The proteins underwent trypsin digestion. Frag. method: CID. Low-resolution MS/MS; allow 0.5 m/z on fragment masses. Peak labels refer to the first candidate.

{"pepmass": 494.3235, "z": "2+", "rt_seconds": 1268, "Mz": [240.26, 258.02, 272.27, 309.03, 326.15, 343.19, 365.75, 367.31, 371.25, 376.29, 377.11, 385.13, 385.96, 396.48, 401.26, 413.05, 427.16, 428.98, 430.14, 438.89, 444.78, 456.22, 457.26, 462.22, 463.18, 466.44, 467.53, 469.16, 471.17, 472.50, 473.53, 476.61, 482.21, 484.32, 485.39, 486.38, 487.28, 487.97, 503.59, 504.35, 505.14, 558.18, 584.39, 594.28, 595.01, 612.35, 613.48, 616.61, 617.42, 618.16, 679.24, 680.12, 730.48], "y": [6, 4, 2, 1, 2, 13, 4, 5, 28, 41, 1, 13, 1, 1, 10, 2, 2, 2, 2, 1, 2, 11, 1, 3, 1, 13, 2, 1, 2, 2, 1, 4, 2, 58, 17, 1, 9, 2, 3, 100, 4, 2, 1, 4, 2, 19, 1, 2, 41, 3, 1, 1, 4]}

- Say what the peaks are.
  376.29 is y1 | 504.35 is y2 | 617.42 is y3 | 730.48 is y4 | 365.75 is y4++ | 401.26 is y5++ | 444.78 is y6++ | 258.02 is b3 | 371.25 is b4 | 484.32 is b5 | 612.35 is b6 | 487.28 is y2-NH3 | 240.26 is b3-H2O | 466.44 is b5-H2O | 594.28 is b6-H2O | 343.19 is a4 | 377.11 is y1 M+1 | 467.53 is b5-H2O M+1 | 613.48 is b6 M+1

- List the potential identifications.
  VSALIQK(tmt)
Est. probability: 99%

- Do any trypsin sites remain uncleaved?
  None present.